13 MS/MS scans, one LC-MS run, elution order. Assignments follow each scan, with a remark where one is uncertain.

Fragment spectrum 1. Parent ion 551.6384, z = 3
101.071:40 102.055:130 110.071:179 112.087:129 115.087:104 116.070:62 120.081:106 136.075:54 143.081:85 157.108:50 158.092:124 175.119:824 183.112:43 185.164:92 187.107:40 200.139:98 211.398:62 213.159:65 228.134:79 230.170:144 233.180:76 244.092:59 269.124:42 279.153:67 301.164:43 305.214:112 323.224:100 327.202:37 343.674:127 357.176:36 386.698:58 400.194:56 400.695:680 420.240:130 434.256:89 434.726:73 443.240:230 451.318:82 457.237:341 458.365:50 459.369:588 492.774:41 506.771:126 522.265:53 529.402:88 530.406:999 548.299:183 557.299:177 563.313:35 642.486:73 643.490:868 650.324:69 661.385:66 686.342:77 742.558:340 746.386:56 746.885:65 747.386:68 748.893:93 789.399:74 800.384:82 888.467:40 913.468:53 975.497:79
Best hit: [TMTpro]-ENISVRQAFER
Reliability: very high, 99%
Other candidates: none found
Molecular formula: C65[13C]7H118N20[15N]2O22; Mass error: -2.0 ppm
Fragment ions:
y(1) 175.119
y(4) 522.265
y(5) 650.324
b(1) 434.256
b(2) 548.299
b(3) 661.385
y(1)-H2O 157.108
y(1)-NH3 158.092
y(6)-NH3 789.399
y(7)-NH3 888.467
y(8)-NH3 975.497
imm. Q 101.071
imm. E 102.055
imm. R-NH3 112.087
imm. F 120.081
intact tag 305.214

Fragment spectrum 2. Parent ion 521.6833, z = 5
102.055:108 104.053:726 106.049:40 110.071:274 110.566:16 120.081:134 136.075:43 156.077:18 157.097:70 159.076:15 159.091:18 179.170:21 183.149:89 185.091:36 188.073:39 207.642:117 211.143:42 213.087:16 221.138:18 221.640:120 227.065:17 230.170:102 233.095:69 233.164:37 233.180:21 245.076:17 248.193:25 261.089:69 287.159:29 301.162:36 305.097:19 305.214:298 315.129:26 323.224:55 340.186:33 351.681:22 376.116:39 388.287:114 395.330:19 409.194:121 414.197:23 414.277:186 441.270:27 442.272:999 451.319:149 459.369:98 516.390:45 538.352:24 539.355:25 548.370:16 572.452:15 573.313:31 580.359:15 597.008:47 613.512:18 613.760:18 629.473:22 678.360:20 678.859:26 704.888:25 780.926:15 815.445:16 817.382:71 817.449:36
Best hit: [TMTpro]-HMEDPLEMERSPQLRK[TMTpro]
Reliability: high, 90%
Other candidates: none found
Molecular formula: C99[13C]14H188N28[15N]4O33S2; Mass error: -0.3 ppm
Fragment ions:
y(1) 451.319
b(1) 442.272
b(1)++ 221.640
b(2) 573.313
b(2)++ 287.159
b(3)++ 351.681
b(4) 817.382
b(4)++ 409.194
y(10)-NH3++ 780.926
a(1) 414.277
int. SP-CO 157.097
int. PL-CO 183.149
int. SP 185.091
int. PL 211.143
int. DP 213.087
int. ED-H2O 227.065
int. ME-CO 233.095
int. ED 245.076
int. ME 261.089
int. PLE 340.186
int. MED 376.116
imm. E 102.055
imm. M 104.053
imm. H 110.071
intact tag 305.214

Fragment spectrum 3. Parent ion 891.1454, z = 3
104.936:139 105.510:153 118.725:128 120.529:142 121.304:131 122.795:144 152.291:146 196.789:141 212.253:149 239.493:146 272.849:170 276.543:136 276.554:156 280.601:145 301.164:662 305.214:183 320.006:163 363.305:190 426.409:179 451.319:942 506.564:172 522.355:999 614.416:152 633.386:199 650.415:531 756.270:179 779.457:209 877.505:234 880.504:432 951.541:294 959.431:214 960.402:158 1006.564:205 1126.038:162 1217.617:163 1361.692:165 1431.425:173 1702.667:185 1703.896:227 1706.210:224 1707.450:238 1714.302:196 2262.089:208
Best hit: [TMTpro]-RSLSEQPVMDTATATEQAK[TMTpro]
Reliability: high, 90%
Other candidates: none found
Molecular formula: C100[13C]14H193N27[15N]4O39S; Mass error: -0.0 ppm
Fragment ions:
y(1) 451.319
y(2) 522.355
y(3) 650.415
y(4) 779.457
y(5) 880.504
y(6) 951.541
b(5) 877.505
y(3)-NH3 633.386
intact tag 305.214

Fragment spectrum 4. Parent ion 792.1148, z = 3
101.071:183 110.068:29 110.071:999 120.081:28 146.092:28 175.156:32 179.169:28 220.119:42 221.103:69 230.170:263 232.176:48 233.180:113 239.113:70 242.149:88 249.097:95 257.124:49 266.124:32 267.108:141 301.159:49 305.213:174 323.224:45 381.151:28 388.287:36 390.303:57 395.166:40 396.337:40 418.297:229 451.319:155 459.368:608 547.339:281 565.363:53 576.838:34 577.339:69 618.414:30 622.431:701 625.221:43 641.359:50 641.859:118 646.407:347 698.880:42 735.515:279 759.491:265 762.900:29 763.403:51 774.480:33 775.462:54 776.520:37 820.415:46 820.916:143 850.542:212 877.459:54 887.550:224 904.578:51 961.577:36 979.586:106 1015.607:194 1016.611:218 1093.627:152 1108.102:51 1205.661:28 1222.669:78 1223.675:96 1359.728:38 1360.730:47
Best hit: [TMTpro]-VNREIVEHMVQHFK[TMTpro]
Reliability: low, 60%
Other candidates: none found
Fragment ions:
y(1) 451.319
y(6) 1093.627
y(8) 1359.728
b(6) 1015.607
b(8)++ 641.359
imm. Q 101.071
imm. H 110.071
imm. F 120.081
intact tag 305.213
b(6) isotope 1016.611
y(8) isotope 1360.730

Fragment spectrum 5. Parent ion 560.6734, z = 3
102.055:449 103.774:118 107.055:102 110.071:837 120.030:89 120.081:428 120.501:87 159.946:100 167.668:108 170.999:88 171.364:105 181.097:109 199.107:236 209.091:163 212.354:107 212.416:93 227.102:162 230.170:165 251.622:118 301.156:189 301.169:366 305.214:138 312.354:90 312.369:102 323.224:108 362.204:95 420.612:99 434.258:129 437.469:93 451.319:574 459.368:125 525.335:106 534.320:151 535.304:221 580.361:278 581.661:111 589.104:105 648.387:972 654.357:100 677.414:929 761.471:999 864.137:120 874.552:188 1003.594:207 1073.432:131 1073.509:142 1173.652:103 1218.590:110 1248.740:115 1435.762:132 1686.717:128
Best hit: [TMTpro]-ETLIIEPEK[TMTpro]
Reliability: very high, 99%
Other candidates: none found
Molecular formula: C64[13C]14H132N12[15N]4O23; Mass error: -1.1 ppm
Fragment ions:
y(1) 451.319
y(2) 580.361
y(3) 677.414
b(1) 434.258
b(2) 535.304
b(3) 648.387
b(4) 761.471
b(5) 874.552
b(6) 1003.594
int. EP-CO 199.107
int. EP-H2O 209.091
int. EP 227.102
imm. E 102.055
intact tag 305.214

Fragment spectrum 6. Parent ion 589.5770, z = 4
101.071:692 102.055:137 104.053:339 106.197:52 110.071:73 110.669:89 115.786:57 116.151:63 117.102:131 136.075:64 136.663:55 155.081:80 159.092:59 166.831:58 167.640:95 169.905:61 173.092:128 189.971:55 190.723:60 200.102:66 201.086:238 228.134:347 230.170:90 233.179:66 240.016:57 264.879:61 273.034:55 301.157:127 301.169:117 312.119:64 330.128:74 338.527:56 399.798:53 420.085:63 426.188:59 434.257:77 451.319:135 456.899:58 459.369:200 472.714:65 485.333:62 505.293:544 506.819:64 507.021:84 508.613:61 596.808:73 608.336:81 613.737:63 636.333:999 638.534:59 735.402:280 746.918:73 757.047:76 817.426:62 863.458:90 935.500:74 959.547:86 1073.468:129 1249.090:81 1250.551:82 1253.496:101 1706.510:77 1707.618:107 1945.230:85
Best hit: [TMTpro]-EAMVQAEEAAAEITRK[TMTpro]
Reliability: high, 90%
Other candidates: none found
Molecular formula: C88[13C]14H173N23[15N]4O33S; Mass error: +1.2 ppm
Fragment ions:
y(1) 451.319
y(11)++ 746.918
b(1) 434.257
b(2) 505.293
b(3) 636.333
b(4) 735.402
b(5) 863.458
a(3) 608.336
int. AEE-H2O 312.119
int. AEE 330.128
imm. Q 101.071
imm. E 102.055
imm. M 104.053

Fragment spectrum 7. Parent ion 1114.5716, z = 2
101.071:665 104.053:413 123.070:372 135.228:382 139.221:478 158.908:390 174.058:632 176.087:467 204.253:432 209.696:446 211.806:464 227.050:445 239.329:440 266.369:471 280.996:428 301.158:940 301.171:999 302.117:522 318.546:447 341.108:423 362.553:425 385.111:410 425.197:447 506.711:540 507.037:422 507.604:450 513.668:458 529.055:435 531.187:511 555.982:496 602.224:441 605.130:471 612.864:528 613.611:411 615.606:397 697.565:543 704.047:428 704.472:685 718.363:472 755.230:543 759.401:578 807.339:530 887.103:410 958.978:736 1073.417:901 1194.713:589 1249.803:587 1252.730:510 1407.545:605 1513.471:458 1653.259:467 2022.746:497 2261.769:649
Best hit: [Acetyl]-MQNDAGEFVDLYVPRK[TMTpro]
Reliability: high, 90%
Other candidates: none found
Molecular formula: C93[13C]7H155N23[15N]2O30S; Mass error: +0.8 ppm
Fragment ions:
y(3) 704.472
y(7) 1194.713
b(1) 174.058
b(2) 302.117
b(4) 531.187
b(5) 602.224
imm. Q 101.071
imm. M 104.053

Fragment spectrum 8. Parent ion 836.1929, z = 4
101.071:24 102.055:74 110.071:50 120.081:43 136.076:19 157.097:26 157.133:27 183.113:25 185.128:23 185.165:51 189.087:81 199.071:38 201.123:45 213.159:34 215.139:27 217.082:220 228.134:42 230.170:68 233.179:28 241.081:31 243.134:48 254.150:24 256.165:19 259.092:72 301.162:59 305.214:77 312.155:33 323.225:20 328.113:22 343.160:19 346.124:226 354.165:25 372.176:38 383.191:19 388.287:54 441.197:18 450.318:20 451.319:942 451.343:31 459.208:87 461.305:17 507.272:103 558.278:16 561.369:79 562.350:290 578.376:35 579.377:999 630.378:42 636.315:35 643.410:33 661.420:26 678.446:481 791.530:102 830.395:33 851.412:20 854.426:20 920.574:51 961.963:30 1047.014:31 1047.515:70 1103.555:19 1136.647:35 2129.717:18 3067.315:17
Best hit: [TMTpro]-SDEGHPFRAYLESEVAISEELVQK[TMTpro]
Reliability: high, 90%
Other candidates: none found
Molecular formula: C136[13C]14H235N33[15N]4O48; Mass error: -0.3 ppm
Fragment ions:
y(1) 451.319
y(2) 579.377
y(3) 678.446
y(4) 791.530
y(5) 920.574
y(7) 1136.647
b(2) 507.272
b(3) 636.315
b(5) 830.395
b(14)++ 961.963
b(16)++ 1047.014
b(17)++ 1103.555
y(2)-H2O 561.369
y(2)-NH3 562.350
y(3)-NH3 661.420
int. AI-CO 157.133
int. IS-H2O 183.113
int. AI 185.128
int. LV-CO 185.165
int. ES-CO 189.087
int. ES-H2O 199.071
int. IS 201.123
int. LV 213.159
int. LE-CO 215.139
int. ES 217.082
int. VQ 228.134
int. EE-H2O 241.081
int. LE 243.134
int. EE 259.092
int. ESE-H2O 328.113
int. ESE 346.124
int. EEL-H2O 354.165
int. EEL 372.176
int. LESE 459.208
imm. Q 101.071
imm. E 102.055
imm. H 110.071
imm. F 120.081
imm. Y 136.076
intact tag 305.214
b(16)++ isotope 1047.515

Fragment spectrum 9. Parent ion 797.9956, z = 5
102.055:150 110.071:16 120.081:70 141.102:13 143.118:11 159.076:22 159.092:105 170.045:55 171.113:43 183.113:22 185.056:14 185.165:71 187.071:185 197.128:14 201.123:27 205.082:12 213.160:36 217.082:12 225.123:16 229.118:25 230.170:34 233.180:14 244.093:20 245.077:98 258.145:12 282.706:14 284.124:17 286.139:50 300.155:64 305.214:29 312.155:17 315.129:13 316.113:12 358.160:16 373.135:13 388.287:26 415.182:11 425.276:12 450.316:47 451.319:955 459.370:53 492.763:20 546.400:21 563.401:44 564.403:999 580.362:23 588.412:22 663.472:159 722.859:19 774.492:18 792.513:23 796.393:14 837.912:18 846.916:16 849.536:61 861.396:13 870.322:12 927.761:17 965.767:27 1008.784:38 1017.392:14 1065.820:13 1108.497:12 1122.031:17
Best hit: [TMTpro]-RQHEEPESFFTWFTDHSDAGADELGEVIK[TMTpro]
Reliability: high, 90%
Other candidates: none found
Molecular formula: C166[13C]14H263N41[15N]4O57; Mass error: +0.0 ppm
Fragment ions:
y(1) 451.319
y(2) 564.403
y(2)++ 282.706
y(3) 663.472
y(4) 792.513
y(5) 849.536
y(5)++ 425.276
b(5)++ 492.763
b(9)++ 722.859
b(10)++ 796.393
b(11)++ 846.916
b(22)+++ 965.767
b(23)+++ 1008.784
b(26)+++ 1108.497
b(11)-H2O++ 837.912
int. LG-CO 143.118
int. DA-CO 159.076
int. LG 171.113
int. VI-CO 185.165
int. DA 187.071
int. EV-CO 201.123
int. VI 213.160
int. ES 217.082
int. EV 229.118
int. DAG 244.093
int. DE 245.077
int. GEV 286.139
int. ELG 300.155
int. DAGA 315.129
int. ADE 316.113
int. DEL 358.160
int. GADE 373.135
int. DELG 415.182
imm. E 102.055
imm. H 110.071
imm. F 120.081
imm. W 159.092
intact tag 305.214

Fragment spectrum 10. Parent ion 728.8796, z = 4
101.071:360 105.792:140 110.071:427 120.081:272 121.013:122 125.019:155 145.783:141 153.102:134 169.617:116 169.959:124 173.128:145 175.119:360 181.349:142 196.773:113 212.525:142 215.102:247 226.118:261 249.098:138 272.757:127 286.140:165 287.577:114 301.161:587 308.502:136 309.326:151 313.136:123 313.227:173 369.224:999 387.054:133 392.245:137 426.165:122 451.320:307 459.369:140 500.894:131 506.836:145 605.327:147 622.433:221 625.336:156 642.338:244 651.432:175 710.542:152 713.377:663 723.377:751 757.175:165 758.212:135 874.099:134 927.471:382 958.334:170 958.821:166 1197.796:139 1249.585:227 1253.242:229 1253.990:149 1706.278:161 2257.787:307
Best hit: [TMTpro]-SYSAVDVLQTLEHVDLDPQEPPR
Reliability: high, 90%
Other candidates: none found
Molecular formula: C122[13C]7H203N31[15N]2O43; Mass error: +0.2 ppm
Fragment ions:
y(1) 175.119
y(3) 369.224
y(6) 723.377
b(1) 392.245
b(3) 642.338
b(4) 713.377
b(6) 927.471
int. AVD 286.140
imm. Q 101.071
imm. H 110.071

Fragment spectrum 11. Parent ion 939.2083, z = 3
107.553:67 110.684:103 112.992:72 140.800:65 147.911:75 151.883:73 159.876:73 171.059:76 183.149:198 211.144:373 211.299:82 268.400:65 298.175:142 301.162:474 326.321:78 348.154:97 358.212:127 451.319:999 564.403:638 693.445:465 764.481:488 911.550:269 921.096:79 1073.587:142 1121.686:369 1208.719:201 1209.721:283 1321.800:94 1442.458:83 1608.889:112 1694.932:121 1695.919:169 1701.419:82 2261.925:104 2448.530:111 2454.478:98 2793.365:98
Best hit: [TMTpro]-RPFSQC[Carbamidomethyl]LSTIISPLFAELK[TMTpro]
Reliability: high, 90%
Other candidates: none found
Molecular formula: C117[13C]14H213N27[15N]4O34S; Mass error: +2.4 ppm
Fragment ions:
y(1) 451.319
y(2) 564.403
y(3) 693.445
y(4) 764.481
y(5) 911.550
y(7) 1121.686
y(8) 1208.719
y(9) 1321.800
b(12) 1694.932
int. PL-CO 183.149
int. PL 211.144
int. ISP 298.175
int. FAE 348.154
int. PLF 358.212
y(8) isotope 1209.721

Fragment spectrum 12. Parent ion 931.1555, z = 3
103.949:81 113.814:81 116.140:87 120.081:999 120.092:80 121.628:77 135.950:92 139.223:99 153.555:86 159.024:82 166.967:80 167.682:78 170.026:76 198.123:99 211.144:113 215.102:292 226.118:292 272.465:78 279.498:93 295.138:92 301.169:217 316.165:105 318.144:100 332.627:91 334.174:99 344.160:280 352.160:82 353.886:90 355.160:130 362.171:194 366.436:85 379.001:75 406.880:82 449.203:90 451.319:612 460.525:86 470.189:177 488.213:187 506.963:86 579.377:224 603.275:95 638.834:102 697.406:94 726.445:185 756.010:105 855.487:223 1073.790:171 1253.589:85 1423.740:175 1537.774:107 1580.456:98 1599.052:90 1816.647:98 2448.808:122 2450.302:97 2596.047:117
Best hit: [Acetyl]-ATFSGPAGPILSLNPQEDVEFQK[TMTpro]
Reliability: high, 90%
Other candidates: none found
Molecular formula: C120[13C]7H196N28[15N]2O40; Mass error: +1.6 ppm
Fragment ions:
y(1) 451.319
y(2) 579.377
y(3) 726.445
y(4) 855.487
y(9) 1423.740
y(10) 1537.774
b(2) 215.102
b(3) 362.171
b(4) 449.203
b(6) 603.275
b(3)-H2O 344.160
b(5)-H2O 488.213
a(3) 334.174
int. PQ-CO 198.123
int. PI 211.144
int. PQ 226.118
int. PQE 355.160
int. PQED 470.189
imm. F 120.081

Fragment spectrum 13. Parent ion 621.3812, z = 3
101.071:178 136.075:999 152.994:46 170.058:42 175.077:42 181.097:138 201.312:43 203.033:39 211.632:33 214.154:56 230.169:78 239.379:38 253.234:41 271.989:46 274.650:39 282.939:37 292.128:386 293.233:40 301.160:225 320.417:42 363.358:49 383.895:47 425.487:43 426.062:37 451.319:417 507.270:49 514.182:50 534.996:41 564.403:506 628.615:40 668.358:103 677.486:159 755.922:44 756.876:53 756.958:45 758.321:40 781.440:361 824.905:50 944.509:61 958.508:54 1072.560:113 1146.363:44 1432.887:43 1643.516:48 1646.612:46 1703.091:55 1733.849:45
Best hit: [TMTpro]-FDTIYQILLK[TMTpro]
Reliability: very high, 99%
Other candidates: none found
Molecular formula: C77[13C]14H146N14[15N]4O22; Mass error: +0.4 ppm
Fragment ions:
y(1) 451.319
y(2) 564.403
y(3) 677.486
b(3) 668.358
b(4) 781.440
b(5) 944.509
b(6) 1072.560
int. YQ 292.128
imm. Q 101.071
imm. Y 136.075

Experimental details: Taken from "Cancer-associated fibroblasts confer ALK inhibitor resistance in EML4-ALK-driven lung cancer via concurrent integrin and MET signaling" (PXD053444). Species of origin: Homo sapiens. The protease used was trypsin. These are HCD spectra acquired on Q Exactive.